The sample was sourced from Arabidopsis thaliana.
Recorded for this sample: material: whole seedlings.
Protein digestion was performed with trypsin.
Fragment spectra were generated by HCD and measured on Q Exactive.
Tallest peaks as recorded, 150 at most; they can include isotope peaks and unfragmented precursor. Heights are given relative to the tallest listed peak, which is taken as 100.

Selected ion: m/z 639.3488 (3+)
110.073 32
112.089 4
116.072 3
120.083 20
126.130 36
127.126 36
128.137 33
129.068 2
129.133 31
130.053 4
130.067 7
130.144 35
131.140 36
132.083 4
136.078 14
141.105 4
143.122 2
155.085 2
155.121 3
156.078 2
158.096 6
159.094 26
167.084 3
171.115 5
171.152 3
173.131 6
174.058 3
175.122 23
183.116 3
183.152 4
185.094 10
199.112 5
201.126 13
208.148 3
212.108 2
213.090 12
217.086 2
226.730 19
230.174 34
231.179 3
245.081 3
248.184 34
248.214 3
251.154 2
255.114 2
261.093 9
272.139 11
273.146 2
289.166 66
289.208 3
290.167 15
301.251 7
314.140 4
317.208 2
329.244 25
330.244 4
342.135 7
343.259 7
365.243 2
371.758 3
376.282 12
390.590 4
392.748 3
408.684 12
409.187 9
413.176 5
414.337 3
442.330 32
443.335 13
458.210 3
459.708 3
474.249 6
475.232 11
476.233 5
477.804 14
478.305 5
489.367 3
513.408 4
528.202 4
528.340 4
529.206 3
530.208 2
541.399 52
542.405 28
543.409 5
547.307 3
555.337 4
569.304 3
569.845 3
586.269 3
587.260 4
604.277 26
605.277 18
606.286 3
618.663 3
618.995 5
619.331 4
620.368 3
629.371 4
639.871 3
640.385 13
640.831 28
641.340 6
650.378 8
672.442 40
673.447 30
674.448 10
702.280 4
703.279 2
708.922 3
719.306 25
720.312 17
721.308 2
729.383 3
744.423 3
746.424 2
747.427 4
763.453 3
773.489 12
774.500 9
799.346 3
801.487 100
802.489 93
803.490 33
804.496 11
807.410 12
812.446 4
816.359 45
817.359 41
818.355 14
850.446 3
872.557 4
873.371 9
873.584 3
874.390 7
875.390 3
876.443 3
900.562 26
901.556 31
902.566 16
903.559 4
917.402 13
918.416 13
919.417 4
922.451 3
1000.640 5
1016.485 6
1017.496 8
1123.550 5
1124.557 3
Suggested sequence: [TMT6plex]-VIVMEVVTPDEADNR
Est. probability: 99%
Calculated monoisotopic mass: 1914.9924 Da | Matched intensity: 71% | Cleavages seen: 13 of 14 | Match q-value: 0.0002 | Organism: Arabidopsis thaliana
Peak identities:
ion	m/z
imm(R-NH3)	112.089
reporter	126.130
reporter	127.126
reporter	128.137
reporter	129.133
reporter	130.144
reporter	131.140
y1-NH3	158.096
int. TP-CO	171.115
int. VT-CO	173.131
y1	175.122
int. VT-H2O	183.116
int. PD-CO	185.094
int. TP	199.112
int. VT	201.126
int. PD	213.090
int. DE-CO	217.086
cleaved tag	230.174
cleaved tag+i	231.179
int. DE	245.081
int. ME	261.093
y2-NH3	272.139
y2-NH3+i	273.146
y2	289.166
y2+i	290.167
a1	301.251
int. TPD	314.140
b1	329.244
b1+i	330.244
int. PDE	342.135
y7^2	408.684
y7^2+i	409.187
int. PDEA	413.176
a2	414.337
b2	442.330
b2+i	443.335
y4-NH3	458.210
y4	475.232
y4+i	476.233
a3	513.408
int. PDEAD	528.202
b3	541.399
b3+i	542.405
b3+2i	543.409
y5-H2O	586.269
y5	604.277
y5+i	605.277
y5+2i	606.286
b4	672.442
b4+i	673.447
b4+2i	674.448
y6-NH3	702.280
y6-NH3+i	703.279
y6	719.306
y6+i	720.312
y6+2i	721.308
a5	773.489
a5+i	774.500
b5	801.487
b5+i	802.489
b5+2i	803.490
b5+3i	804.496
y7	816.359
y7+i	817.359
y7+2i	818.355
a6	872.557
b6	900.562
y8	917.402
y8+i	918.416
y8+2i	919.417
y9	1016.485